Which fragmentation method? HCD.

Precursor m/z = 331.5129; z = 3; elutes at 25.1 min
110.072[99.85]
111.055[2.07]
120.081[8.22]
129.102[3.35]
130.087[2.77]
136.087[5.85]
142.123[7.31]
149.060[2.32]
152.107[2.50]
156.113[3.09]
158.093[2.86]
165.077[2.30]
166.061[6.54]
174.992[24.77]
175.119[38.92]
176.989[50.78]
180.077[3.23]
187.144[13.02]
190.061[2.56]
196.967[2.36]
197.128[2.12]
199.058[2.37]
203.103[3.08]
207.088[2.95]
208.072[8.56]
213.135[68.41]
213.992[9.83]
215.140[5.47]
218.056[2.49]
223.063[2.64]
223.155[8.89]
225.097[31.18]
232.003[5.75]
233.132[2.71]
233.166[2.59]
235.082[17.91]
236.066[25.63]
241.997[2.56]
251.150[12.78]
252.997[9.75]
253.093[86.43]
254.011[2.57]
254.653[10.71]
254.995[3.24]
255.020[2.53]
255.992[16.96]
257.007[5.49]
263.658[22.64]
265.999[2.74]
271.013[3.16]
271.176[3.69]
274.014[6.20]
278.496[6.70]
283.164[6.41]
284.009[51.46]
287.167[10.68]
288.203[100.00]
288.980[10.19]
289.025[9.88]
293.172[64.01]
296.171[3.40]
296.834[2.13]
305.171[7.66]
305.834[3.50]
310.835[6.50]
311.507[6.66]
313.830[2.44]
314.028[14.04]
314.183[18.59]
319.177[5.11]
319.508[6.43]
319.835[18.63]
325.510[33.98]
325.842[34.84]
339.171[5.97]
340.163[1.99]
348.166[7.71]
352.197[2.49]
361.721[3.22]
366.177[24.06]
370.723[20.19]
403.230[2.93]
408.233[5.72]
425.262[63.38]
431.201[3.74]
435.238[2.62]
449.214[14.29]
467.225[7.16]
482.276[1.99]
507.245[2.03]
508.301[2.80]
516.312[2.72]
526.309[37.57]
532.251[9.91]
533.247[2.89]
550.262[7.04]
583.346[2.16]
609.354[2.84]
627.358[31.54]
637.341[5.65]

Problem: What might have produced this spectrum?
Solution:
- DHLTTHIR (confident, 99%)

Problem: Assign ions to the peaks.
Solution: {"110.072": "immonium H", "158.093": "y1-NH3", "175.119": "y1", "187.144": "int(LT-CO)", "197.128": "int(LT-H2O)", "203.103": "int(TT)", "213.135": "y3 2+", "215.140": "int(LT)", "223.155": "int(HL-CO)", "225.097": "a2", "235.082": "b2-H2O", "251.150": "int(HL)", "253.093": "b2", "254.653": "y4-H2O 2+", "263.658": "y4 2+", "271.176": "y2-NH3", "288.203": "y2", "293.172": "y7 3+", "314.183": "y5 2+", "325.510": "precursor-H2O 3+", "325.842": "precursor-NH3 3+", "340.163": "int(TTH)", "348.166": "b3-H2O", "352.197": "int(HLT)", "361.721": "y6-H2O 2+", "366.177": "b3", "370.723": "y6 2+", "408.233": "y3-NH3", "425.262": "y3", "449.214": "b4-H2O", "467.225": "b4", "508.301": "y4-H2O", "526.309": "y4", "550.262": "b5-H2O", "627.358": "y5"}